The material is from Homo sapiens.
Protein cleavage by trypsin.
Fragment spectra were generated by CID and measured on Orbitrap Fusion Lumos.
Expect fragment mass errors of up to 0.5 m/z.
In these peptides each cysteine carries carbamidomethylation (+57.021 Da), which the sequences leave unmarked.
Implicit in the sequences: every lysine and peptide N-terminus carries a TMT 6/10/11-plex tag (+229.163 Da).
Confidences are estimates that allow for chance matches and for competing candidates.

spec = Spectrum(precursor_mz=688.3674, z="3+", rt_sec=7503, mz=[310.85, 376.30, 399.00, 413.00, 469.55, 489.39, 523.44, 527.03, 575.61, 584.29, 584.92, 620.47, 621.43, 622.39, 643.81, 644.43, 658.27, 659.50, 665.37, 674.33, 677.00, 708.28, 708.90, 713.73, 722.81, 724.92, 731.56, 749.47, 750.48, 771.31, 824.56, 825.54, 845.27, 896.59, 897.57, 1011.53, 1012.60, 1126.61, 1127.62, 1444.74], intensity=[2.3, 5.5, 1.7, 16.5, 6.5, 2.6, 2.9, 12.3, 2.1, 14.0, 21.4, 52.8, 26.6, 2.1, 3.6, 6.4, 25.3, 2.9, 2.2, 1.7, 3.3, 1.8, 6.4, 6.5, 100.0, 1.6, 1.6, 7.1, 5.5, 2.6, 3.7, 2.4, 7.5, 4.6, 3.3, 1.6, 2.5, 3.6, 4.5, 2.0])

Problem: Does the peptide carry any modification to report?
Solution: Negative.

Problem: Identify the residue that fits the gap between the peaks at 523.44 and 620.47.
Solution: The gap is 97.03, which matches proline (P), residue mass 97.05.

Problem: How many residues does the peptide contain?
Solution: It has 14 residues.

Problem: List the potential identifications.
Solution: IGTGEHIDDFEPFK (prob. 0.99)

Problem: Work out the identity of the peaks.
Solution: y3++ (310.85) | y1 (376.30) | b6++ (413.00) | b7++ (469.55) | y2 (523.44) | b8++ (527.03) | b9++ (584.29) | y3 (620.47) | y3 iso1 (621.43) | b10++ (658.27) | b11++ (722.81) | y4 (749.47) | b6 (824.56) | b6 iso1 (825.54) | y5 (896.59) | y5 iso1 (897.57) | y6 (1011.53) | y7 (1126.61)

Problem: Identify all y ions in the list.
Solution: y1, y2, y3, y4, y5, y6 and y7.

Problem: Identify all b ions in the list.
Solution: b6, b7, b8, b9, b10 and b11.